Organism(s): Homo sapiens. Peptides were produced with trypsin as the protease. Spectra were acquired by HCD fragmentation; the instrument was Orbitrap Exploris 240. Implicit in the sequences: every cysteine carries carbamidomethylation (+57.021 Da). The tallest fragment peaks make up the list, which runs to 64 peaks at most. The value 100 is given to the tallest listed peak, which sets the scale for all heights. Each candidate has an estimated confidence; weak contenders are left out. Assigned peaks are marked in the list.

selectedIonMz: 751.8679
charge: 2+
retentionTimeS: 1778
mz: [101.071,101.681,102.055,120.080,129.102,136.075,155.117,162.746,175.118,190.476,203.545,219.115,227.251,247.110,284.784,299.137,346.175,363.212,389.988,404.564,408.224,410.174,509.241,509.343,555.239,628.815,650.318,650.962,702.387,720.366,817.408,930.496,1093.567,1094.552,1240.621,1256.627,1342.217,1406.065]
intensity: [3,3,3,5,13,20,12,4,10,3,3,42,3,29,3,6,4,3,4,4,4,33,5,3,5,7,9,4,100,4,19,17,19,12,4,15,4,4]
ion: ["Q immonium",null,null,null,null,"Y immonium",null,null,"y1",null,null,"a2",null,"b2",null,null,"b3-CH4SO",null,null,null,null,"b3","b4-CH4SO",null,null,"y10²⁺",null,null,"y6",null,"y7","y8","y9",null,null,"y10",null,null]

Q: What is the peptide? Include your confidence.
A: M(ox)VYYLDPSSQKR (prob. 0.99)

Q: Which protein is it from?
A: N-alpha-acetyltransferase 15, NatA auxiliary subunit (NAA15, Q9BXJ9), residues 771 to 782.

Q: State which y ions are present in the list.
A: y1, y6, y7, y8, y9 and y10.

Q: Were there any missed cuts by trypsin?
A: Missed sites: 1, after K11.

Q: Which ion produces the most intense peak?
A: m/z 702.387 is labelled y6, which refers to the last 6 residues (PSSQKR), charge 1+.